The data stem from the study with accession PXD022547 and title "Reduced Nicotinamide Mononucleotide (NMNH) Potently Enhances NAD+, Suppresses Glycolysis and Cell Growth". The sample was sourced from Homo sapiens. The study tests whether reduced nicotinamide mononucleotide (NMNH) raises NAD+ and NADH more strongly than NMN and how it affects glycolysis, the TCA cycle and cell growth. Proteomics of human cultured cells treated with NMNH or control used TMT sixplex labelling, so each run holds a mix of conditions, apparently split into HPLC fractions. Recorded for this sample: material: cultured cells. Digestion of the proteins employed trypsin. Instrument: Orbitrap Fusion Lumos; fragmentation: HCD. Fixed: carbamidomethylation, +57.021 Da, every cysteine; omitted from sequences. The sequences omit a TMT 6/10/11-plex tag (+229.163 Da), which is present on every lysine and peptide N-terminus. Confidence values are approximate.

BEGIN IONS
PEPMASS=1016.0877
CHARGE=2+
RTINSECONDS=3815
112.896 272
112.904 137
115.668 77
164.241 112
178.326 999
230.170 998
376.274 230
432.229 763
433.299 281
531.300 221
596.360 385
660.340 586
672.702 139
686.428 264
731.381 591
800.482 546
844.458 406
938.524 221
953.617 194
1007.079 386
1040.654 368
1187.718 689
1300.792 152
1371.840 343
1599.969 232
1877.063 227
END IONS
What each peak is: 376.274 -> y1 +K, 433.299 -> y2 +G, 596.360 -> y3 +Y, 953.617 -> y4 +K, 1040.654 -> y5 +S, 1187.718 -> y6 +F, 1300.792 -> y7 +I, 1371.840 -> y8 +A, 686.428 -> y8^2, 1599.969 -> y10 +VE, 800.482 -> y10^2, 432.229 -> b2 +SD, 531.300 -> b3 +V, 660.340 -> b4 +E, 731.381 -> b5 +A, 844.458 -> b6 +I, 1007.079 -> precursor-H2O^2, 230.170 -> whole tag
First choice: SDVEAIFSKYGK
Posterior probability: 0.99
Modified residues: only the fixed ones
Molecular formula: C85[13C]12H154N17[15N]3O26
Intensity explained: 78%
Order not fixed by the main ion series: S1-D2